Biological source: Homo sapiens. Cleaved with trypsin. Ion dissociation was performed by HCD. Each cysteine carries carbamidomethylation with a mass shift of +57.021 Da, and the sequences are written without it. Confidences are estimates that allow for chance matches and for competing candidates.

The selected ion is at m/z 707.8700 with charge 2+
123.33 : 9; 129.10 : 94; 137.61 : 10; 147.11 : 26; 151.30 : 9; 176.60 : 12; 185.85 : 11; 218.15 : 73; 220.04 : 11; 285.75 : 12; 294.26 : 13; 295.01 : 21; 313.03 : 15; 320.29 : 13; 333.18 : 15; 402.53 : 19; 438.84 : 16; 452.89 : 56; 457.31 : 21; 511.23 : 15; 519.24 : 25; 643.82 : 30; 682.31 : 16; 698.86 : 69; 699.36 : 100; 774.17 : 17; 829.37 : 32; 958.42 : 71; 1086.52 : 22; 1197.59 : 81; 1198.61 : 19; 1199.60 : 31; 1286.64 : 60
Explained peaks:
147.11,y1 +K
218.15,y2 +A
333.18,y3 +D
519.24,y5 +GE
682.31,y6 +Y
829.37,y7 +F
958.42,y8 +E
1086.52,y9 +K
1199.60,y10 +L
1286.64,y11 +S
643.82,y11²⁺
457.31,b4
1197.59,b10
129.10,y1-H2O
698.86,precursor-H2O²⁺
699.36,precursor-NH3²⁺
Shortlist:
- KSLKEFYGEDAK (confidence 99%)
Modified residues: none | Theoretical neutral mass: 1413.7140 Da | Intensity explained: 73% | Bonds covered: 10 of 11 | Species: Homo sapiens